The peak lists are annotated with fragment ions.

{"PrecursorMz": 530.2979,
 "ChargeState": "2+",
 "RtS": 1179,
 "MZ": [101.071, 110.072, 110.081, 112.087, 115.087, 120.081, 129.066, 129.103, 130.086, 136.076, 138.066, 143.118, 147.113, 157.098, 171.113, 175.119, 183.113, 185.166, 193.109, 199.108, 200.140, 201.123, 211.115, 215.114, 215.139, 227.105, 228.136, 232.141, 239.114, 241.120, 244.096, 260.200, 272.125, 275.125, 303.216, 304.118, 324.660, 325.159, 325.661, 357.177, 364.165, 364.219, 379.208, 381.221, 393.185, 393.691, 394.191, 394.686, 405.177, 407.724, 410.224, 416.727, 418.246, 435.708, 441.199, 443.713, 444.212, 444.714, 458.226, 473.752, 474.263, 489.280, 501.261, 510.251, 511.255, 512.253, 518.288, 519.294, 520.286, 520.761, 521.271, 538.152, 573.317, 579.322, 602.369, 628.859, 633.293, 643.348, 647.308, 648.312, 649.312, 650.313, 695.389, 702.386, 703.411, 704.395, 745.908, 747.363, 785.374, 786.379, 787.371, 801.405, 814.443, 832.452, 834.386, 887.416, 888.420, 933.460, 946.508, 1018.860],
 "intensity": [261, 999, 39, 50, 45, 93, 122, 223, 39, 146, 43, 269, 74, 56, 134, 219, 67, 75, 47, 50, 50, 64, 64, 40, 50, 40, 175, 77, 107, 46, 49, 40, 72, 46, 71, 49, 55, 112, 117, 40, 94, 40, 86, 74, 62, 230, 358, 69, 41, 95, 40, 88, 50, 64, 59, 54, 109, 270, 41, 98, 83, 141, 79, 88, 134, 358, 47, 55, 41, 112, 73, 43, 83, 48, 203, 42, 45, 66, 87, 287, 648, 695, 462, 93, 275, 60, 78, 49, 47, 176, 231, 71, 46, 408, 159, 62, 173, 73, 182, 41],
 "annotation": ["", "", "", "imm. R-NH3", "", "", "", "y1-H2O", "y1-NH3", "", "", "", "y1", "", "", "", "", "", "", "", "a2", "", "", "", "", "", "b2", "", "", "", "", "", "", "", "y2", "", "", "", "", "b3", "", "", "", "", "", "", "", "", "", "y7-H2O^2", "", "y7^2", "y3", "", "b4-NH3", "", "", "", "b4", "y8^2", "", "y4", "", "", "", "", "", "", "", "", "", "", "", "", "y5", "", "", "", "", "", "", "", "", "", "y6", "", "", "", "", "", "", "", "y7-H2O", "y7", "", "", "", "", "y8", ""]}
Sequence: LNETLADRK (99%)
Molecular formula: C44H78N14O16; Monoisotopic mass: 1058.5720 Da; Mass error: +8.7 ppm; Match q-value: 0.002; Precursor neutral mass: 1058.581 Da; Specificity: one end was not made by the enzyme; Order not fixed by the main ion series: none

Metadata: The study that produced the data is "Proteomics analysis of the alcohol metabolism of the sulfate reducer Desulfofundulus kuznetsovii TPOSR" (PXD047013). The sample material stems from Desulfofundulus sp. TPOSR. The sample: strain: TPOSR (DSM 110707); genome: GCF_011393055.1; material: cells; treatment: lactate (20 mM) as electron donor; time: mid-exponential phase. The proteins underwent trypsin digestion. Fragment spectra were generated by HCD and measured on Orbitrap Exploris 480.